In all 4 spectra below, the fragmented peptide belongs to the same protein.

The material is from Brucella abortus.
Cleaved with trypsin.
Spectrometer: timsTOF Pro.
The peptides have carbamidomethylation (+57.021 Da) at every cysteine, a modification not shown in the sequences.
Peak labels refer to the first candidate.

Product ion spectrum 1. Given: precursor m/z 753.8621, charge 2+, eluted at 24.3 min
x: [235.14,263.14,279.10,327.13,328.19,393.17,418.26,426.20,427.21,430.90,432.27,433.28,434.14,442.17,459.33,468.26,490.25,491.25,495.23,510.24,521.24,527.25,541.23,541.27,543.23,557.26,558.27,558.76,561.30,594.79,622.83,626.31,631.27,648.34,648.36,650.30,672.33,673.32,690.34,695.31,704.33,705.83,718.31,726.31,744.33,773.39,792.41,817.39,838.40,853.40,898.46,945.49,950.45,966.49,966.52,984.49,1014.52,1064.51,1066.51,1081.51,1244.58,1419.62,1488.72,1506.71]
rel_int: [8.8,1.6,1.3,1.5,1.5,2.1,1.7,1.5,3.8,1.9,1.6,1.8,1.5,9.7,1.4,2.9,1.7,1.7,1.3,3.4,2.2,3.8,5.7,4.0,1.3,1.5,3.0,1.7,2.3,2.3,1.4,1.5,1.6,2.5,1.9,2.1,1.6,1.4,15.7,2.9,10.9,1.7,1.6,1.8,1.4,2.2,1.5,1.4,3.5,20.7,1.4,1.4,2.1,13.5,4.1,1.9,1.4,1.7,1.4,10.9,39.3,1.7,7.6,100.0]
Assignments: 561.30 y4, 690.34 y5, 853.40 y6, 427.21 y6(2+), 966.49 y7, 1081.51 y8, 541.27 y8(2+), 1244.58 y9, 704.33 y10(2+), 263.14 b2, 426.20 b3, 541.23 b4, 817.39 b6, 672.33 y5-H2O, 673.32 y5-NH3, 1064.51 y8-NH3, 695.31 y10-H2O(2+), 235.14 a2, 1506.71 prec, 279.10 int. YD
Sequences that fit:
1. VYYDLYEEREK | confident, 99%

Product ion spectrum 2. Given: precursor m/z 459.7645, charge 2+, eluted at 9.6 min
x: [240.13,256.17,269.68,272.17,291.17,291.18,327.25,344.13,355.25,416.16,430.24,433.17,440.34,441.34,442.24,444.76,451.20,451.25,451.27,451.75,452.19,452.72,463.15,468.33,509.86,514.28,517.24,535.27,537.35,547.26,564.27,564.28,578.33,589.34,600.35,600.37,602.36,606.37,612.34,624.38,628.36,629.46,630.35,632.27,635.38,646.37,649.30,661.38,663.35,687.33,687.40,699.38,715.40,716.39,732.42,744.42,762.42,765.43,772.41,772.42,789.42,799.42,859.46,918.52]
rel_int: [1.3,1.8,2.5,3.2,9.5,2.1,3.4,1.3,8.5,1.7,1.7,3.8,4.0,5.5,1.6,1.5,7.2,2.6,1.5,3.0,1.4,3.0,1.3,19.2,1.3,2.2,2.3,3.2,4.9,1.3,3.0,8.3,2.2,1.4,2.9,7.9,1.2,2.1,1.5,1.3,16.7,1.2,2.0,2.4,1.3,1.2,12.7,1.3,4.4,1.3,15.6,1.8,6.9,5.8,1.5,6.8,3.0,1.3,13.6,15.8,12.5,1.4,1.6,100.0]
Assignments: 291.17 y3, 451.20 y4, 564.28 y5, 663.35 y6, 762.42 y7, 256.17 b2, 355.25 b3, 468.33 b4, 628.36 b5, 715.40 b6, 772.42 b7, 547.26 y5-NH3, 744.42 y7-H2O, 327.25 a3, 440.34 a4, 600.37 a5, 687.40 a6, 451.25 prec-NH3(2+), 918.52 prec, 451.75 prec-NH3(2+) iso1
Sequences that fit:
1. RVVLCSGK | confident, 99%

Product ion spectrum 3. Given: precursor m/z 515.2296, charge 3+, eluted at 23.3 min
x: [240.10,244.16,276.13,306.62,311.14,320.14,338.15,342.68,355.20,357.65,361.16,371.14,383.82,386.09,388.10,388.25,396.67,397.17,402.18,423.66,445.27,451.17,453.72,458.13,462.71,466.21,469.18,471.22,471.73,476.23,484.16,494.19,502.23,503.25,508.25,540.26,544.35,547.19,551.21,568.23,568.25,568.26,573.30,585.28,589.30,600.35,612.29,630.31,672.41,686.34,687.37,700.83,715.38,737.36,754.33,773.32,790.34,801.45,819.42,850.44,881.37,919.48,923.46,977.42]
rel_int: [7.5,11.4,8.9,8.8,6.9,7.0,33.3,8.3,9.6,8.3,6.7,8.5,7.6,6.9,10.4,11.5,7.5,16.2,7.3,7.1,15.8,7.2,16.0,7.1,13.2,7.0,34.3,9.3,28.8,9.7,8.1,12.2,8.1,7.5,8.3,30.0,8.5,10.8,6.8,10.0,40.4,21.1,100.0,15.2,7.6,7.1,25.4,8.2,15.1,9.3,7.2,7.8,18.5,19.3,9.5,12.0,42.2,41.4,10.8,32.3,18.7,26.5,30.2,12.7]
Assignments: 244.16 y2, 630.31 y5, 790.34 y6, 338.15 b3, 469.18 b4, 568.25 b5, 754.33 b6, 355.20 y3-H2O, 612.29 y5-H2O, 773.32 y6-NH3, 320.14 b3-H2O, 451.17 b4-H2O
Sequences that fit:
1. HAEMVWCQEEPK | confident, 99%

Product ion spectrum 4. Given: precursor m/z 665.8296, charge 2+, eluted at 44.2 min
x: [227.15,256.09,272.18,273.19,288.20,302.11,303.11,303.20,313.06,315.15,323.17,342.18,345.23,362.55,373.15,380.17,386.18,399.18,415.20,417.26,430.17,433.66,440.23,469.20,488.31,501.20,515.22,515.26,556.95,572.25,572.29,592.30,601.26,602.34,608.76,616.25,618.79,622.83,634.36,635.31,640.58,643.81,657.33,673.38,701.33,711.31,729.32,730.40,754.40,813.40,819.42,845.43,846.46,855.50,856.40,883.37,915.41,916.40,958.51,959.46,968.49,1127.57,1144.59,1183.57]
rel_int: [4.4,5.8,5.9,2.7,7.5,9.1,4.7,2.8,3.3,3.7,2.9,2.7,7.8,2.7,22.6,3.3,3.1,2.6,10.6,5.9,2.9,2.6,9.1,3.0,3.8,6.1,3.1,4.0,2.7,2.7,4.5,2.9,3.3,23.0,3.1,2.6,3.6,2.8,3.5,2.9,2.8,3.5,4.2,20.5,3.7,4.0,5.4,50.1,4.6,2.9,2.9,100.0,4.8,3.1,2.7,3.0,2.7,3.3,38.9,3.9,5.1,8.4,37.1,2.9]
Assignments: 288.20 y2, 345.23 y3, 602.34 y5, 673.38 y6, 730.40 y7, 845.43 y8, 958.51 y9, 1144.59 y10, 373.15 b3, 601.26 b5, 729.32 b7, 915.41 b8, 1127.57 y10-NH3, 711.31 b7-H2O, 302.11 int. DW, 315.15 int. GAW, 415.20 int. DWL, 430.17 int. DGAW
Sequences that fit:
1. ADWLDGAWAGLR | confident, 99%

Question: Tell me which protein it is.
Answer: 2-oxoglutarate dehydrogenase E1 component (sucA, Q57AX5).

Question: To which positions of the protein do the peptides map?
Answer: ADWLDGAWAGLR (583-594), RVVLCSGK (886-893), VYYDLYEEREK (894-904), HAEMVWCQEEPK (935-946).

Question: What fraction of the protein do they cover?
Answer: They account for 43 of the protein's 1004 residues (4%).